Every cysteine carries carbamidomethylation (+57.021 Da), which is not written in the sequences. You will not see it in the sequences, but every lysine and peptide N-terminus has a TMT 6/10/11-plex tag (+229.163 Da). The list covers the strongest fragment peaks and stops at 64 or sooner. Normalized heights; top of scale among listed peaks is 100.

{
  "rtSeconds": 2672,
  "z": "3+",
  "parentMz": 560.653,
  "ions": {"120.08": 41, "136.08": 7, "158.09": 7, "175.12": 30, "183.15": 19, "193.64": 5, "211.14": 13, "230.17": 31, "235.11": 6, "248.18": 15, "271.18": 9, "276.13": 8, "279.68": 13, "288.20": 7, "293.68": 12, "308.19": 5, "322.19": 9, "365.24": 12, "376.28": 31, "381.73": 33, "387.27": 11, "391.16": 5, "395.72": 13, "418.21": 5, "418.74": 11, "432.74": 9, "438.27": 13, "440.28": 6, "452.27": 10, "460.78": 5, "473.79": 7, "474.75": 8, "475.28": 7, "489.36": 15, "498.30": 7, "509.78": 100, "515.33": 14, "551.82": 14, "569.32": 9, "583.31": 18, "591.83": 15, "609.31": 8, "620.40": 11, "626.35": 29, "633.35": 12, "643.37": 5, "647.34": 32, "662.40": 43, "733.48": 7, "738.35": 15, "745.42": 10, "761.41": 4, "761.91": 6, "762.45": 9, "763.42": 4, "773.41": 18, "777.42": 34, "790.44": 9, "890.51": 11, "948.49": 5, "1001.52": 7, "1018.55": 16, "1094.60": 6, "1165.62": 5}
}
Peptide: RAEGFLDFQVLR [0.99]
Mods: only the fixed ones; Bond coverage: 10 of 11; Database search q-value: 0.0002; Protein match: Melanoma-associated antigen E1 (Magee1, A1A5P9); Location: 428-439
Assigned peaks: 175.12 y1, 288.20 y2, 387.27 y3, 515.33 y4, 662.40 y5, 777.42 y6, 890.51 y7, 1094.60 y9, 193.64 b1(2+), 293.68 b3(2+), 643.37 b4, 322.19 b4(2+), 790.44 b5, 395.72 b5(2+), 452.27 b6(2+), 1018.55 b7, 509.78 b7(2+), 1165.62 b8, 583.31 b8(2+), 647.34 b9(2+), 158.09 y1-NH3, 271.18 y2-NH3, 498.30 y4-NH3, 440.28 b2-NH3, 569.32 b3-NH3, 626.35 b4-NH3, 773.41 b5-NH3, 1001.52 b7-NH3, 762.45 a5, 276.13 internal FQ, 391.16 internal DFQ, 120.08 F immonium, 230.17 whole tag

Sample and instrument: The biological material was derived from Rattus norvegicus. Digestion was done with trypsin. Note that the data were acquired on Orbitrap Fusion with HCD fragmentation.